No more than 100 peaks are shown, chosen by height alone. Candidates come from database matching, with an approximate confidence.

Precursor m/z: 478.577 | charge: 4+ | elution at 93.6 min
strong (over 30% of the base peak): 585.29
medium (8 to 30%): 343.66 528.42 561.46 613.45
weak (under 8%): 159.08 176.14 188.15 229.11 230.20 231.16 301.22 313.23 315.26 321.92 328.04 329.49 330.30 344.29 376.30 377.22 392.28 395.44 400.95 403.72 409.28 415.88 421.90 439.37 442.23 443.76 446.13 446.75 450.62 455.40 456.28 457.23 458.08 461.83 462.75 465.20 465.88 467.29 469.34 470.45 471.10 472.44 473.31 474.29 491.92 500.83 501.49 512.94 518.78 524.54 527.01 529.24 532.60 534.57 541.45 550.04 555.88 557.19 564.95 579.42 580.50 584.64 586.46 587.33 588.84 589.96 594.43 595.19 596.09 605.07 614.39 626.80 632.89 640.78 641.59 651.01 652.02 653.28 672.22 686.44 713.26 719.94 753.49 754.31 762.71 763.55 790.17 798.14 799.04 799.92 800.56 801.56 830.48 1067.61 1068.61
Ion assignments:
y2 +PK(tmt): 473.31
y5++ +AVK(tmt): 500.83
y7++ +PQ: 613.45
y8+++ +K(tmt): 528.42
b2++ +(tmt)-VK(tmt): 343.66
b6++: 541.45
y2 iso1: 474.29
Putative peptide: (tmt)-VK(tmt)PQAVK(tmt)PK(tmt), 99%
PTMs: a TMT 6/10/11-plex tag on the N-terminus, a TMT 6/10/11-plex tag on K2, a TMT 6/10/11-plex tag on K7 and a TMT 6/10/11-plex tag on K9
Monoisotopic mass: 1910.2852 Da
Matched intensity: 20%
Cleavages seen: 5 of 8
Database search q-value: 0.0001
Observed mass: 1910.279 Da

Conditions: In terms of species, the sample is from Rattus norvegicus. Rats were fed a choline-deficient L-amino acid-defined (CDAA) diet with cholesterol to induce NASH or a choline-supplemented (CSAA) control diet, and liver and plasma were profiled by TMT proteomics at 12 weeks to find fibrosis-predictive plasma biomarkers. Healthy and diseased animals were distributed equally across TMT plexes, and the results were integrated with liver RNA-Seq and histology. The sample: strain: Han Wistar (RjHan:WI); time: 12 weeks on diet; diet: CDAA and CSAA animals mixed in one TMT plex. The proteins had been digested by trypsin. Instrument: Orbitrap Fusion Lumos (fragmentation by CID). Low-resolution MS/MS; allow 0.5 m/z on fragment masses.